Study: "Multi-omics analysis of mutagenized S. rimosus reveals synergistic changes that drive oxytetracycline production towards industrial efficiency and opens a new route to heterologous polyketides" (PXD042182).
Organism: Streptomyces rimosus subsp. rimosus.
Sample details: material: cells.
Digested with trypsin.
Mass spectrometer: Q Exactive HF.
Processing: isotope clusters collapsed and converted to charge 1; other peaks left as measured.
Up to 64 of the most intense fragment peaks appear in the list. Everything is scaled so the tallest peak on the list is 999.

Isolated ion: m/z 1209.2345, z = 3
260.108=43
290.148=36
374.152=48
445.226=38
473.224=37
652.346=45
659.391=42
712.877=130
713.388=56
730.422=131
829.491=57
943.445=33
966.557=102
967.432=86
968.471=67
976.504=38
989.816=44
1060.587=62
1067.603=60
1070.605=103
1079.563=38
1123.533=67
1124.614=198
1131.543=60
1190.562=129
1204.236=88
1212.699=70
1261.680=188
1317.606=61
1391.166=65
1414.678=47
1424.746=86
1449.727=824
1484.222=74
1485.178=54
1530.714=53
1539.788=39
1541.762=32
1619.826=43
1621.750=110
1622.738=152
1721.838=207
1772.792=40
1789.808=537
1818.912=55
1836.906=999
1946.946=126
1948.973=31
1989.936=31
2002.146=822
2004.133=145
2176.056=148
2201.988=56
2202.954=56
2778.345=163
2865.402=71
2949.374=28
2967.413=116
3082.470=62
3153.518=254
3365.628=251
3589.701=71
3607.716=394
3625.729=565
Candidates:
1. C[Carbamidomethyl]VGGVADTSPGAWRPYDPAEDYHGTHVAGTIAAAR, probability 90%
Formula: C157H233N47O51S
Protein match: Thermophilic serine proteinase (SRIMR7_31970, A0ABY3Z8Z8)
Position in protein: 210-244
Protein's organism: Streptomyces rimosus
Residues the ladder does not order: C1-V2, T8-R14, P15-D17, P18-E20, G29-R35
Marked peaks: y18 at 1836.906; precursor at 3625.729; b17 at 1789.808; y30 at 3153.518; y17-H2O at 1721.838; y12 at 1124.614; y13 at 1261.680; y8 at 730.422; y14^2 at 712.877; y28 at 2967.413; y10 at 966.557; y14 at 1424.746; y28^2 at 1484.222; y29 at 3082.470; y11 at 1067.603; y9 at 829.491; y8-NH3 at 713.388; b21 at 2201.988; y18-H2O at 1818.912; b4 at 374.152; b14 at 1414.678; b2 at 260.108; y7 at 659.391; b17-NH3 at 1772.792; y15 at 1539.788; a5 at 445.226; b5 at 473.224; y29^2 at 1541.762; y28-H2O at 2949.374